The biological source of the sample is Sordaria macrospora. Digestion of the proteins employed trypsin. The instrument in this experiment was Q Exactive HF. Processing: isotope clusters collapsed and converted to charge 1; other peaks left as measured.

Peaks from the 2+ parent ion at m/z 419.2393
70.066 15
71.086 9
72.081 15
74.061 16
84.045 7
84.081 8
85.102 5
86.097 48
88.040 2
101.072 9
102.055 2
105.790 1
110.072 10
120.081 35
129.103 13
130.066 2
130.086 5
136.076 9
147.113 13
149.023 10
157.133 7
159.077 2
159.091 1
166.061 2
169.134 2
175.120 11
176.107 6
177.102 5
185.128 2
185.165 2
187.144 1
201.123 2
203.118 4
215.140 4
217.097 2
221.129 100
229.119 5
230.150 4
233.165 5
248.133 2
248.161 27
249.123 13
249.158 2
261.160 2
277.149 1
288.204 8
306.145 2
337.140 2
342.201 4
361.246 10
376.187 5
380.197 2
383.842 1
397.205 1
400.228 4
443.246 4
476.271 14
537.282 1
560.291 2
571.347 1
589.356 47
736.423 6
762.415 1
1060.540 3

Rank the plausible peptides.
TFLDITK
Estimated confidence: confident

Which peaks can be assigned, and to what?
a1: 74.061
K-NH3 immonium: 84.081
L/I immonium: 86.097
D immonium: 88.040
F immonium: 120.081
y1-H2O: 129.103
y1-NH3: 130.086
y1: 147.113
int IT-CO: 187.144
int LD-CO: 201.123
int IT: 215.140
a2: 221.129
int LD: 229.119
y2-H2O: 230.150
int FL-CO: 233.165
y2: 248.161
b2: 249.123
int FL: 261.160
int LDI: 342.201
y3: 361.246
int FLD: 376.187
y4: 476.271
y5-H2O: 571.347
y5: 589.356
y6: 736.423

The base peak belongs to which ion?
The peak at m/z 221.129 is the ion a2, which here means the first 2 residues (TF), charge 1+, minus CO.

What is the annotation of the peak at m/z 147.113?
The ion at m/z 147.113 is y1, corresponding to the last residue (K), charge 1+.